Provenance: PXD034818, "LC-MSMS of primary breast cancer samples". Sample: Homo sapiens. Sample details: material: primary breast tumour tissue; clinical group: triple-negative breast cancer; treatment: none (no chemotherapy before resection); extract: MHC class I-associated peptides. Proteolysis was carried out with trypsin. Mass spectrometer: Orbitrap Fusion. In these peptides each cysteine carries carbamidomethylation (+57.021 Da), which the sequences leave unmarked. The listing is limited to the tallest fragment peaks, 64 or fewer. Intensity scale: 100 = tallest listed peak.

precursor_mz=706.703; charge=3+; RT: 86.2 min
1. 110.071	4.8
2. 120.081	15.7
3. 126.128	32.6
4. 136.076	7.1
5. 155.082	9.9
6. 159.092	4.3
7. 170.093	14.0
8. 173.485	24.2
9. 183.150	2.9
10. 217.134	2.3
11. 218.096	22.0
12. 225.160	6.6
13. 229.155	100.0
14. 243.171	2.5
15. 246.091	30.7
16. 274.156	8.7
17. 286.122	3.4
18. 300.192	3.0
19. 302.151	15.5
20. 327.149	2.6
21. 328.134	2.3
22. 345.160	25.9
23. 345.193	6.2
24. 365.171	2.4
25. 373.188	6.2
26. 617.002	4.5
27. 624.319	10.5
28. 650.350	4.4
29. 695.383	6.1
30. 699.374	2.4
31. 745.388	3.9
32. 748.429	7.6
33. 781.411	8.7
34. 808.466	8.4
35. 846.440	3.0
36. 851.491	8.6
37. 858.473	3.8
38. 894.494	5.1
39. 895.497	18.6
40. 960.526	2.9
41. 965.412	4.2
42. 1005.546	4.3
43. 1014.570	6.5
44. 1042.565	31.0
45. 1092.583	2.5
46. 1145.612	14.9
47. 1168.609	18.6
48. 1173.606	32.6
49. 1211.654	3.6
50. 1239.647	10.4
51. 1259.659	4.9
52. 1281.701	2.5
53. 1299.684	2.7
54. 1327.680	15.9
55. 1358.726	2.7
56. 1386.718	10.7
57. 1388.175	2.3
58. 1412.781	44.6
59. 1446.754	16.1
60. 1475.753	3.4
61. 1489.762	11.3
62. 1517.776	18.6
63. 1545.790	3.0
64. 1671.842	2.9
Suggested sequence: no peptide assigned
Precursor neutral mass: 2117.087 Da